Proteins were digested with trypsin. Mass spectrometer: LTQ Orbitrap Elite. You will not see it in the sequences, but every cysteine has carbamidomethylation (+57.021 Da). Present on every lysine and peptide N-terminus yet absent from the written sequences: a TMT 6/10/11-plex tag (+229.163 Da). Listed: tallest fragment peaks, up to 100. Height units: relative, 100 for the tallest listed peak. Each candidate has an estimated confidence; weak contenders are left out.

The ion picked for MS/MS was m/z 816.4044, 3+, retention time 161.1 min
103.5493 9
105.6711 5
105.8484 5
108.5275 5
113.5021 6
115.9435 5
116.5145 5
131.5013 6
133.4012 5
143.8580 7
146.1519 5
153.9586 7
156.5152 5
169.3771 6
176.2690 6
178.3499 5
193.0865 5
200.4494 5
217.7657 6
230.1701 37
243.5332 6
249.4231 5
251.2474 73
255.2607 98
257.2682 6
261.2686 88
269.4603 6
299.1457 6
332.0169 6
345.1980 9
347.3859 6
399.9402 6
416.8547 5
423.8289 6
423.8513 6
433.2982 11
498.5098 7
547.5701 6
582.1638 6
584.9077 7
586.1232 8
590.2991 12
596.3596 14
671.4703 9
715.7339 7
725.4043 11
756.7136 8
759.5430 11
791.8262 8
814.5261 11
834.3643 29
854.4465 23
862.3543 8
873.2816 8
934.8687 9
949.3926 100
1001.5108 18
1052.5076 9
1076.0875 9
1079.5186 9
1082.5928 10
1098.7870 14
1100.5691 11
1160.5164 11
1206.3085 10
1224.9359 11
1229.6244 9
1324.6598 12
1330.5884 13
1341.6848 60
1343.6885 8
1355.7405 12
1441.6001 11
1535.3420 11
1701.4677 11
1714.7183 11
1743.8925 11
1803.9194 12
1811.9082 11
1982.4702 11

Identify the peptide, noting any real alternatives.
DGTSEDDIREVFEEYGK, high

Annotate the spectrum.
230.1701 cleaved tag | 345.1980 b(1) | 433.2982 y(2) | 590.2991 b(4) | 596.3596 y(3) | 725.4043 y(4) | 834.3643 b(6) | 854.4465 y(5) | 949.3926 b(7) | 1001.5108 y(6) | 1100.5691 y(7) | 1229.6244 y(8) | 1330.5884 b(10)-NH3

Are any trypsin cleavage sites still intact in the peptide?
Missed sites: 1, after R9.

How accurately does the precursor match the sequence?
Calculated m/z 816.4041 implies an error of +0.3 ppm.

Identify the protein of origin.
Heterogeneous nuclear ribonucleoprotein A1/A3 (MGAL_10B015944, A0A8B6D225), residues 138 to 154.